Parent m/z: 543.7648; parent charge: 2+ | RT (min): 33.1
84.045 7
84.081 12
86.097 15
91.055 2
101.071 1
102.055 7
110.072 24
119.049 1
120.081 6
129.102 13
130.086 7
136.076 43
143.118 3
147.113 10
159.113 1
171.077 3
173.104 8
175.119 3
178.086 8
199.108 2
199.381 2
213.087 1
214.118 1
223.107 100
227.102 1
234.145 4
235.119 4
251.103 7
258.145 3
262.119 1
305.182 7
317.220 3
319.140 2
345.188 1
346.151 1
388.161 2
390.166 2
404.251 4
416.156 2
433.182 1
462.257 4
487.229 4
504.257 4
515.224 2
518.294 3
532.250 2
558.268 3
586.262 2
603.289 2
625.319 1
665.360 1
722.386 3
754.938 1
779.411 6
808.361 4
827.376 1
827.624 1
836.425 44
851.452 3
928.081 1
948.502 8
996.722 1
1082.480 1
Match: SYGGGFNVASK [near certain, 99%]
Modifications: none
Chemical formula: C48H71N13O16
Calculated mass: 1085.5142 Da
Precursor mass error: +0.8 ppm
Share of listed intensity explained: 65%
Bonds covered: 9 of 10
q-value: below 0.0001
From protein: Mitochondrial-processing peptidase subunit beta (A0A3Q0KC72)
Precursor neutral mass: 1085.515 Da
Peak identities: 147.113 (y1), 234.145 (y2), 305.182 (y3), 404.251 (y4), 518.294 (y5), 665.360 (y6), 722.386 (y7), 779.411 (y8), 836.425 (y9), 251.103 (b2), 129.102 (y1-18), 130.086 (y1-17), 223.107 (a2), 214.118 (int(NV)), 258.145 (int(VAS)), 262.119 (int(FN)), 319.140 (int(GFN)), 84.081 (imm. K-17), 120.081 (imm. F), 136.076 (imm. Y)

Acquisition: Sample origin: Schistosoma mansoni. The sample: material: esophageal fragment; time: adult, 45 days after mouse infection. enzyme=trypsin.